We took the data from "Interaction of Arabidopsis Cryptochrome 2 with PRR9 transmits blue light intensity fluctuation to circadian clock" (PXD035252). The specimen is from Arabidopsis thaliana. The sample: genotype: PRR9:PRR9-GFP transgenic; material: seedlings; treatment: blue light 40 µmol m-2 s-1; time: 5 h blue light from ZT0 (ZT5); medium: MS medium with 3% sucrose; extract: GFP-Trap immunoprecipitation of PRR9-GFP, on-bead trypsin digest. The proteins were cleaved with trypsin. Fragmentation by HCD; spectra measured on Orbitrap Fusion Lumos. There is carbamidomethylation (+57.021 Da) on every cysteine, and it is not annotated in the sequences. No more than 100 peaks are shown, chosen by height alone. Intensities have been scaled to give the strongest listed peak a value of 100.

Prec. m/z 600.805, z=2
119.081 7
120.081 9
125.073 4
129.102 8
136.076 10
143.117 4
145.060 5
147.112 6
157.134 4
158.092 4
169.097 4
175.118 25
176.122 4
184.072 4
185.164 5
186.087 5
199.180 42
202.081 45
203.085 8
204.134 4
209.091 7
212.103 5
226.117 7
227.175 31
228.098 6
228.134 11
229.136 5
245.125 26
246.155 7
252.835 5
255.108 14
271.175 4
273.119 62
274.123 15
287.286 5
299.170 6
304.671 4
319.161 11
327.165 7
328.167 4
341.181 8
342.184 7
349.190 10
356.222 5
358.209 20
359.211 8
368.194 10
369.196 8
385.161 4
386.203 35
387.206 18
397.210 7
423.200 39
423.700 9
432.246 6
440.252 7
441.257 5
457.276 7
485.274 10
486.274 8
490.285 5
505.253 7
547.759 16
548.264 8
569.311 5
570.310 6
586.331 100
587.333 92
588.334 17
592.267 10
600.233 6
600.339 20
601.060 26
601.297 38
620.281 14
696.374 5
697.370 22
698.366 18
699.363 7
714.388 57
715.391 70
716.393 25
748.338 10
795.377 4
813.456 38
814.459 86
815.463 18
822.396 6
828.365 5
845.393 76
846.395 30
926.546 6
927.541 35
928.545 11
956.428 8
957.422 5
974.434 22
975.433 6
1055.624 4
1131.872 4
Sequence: LLEPQDCVAR
P(correct): 99%
Next best: none
PTMs: only the fixed ones | Chemical formula: C50H85N15O17S | Monoisotopic mass: 1199.5969 Da | Intensity explained: 21% | Bond coverage: 7 of 9 | Protein match: Serine/threonine-protein phosphatase 2A 65 kDa regulatory subunit A alpha isoform (PP2AA1, Q38845) | Position in protein: 232-241 | Taxon: Arabidopsis thaliana | Precursor neutral mass: 1199.595 Da | Residues whose order the peaks leave open: C7-V8
Annotation: y1-NH3 (158.09), y1 (175.12), y1 isotope (176.12), a2 (199.18), b2 (227.18), y2 (246.16), b3 (356.22), y7^2 (423.20), y7^2 isotope (423.70), y4 (505.25), y5 (620.28), y6 (748.34), y7-NH3 (828.37), y7 (845.39), y7 isotope (846.40), y8-H2O (956.43), y8 (974.43), y8 isotope (975.43)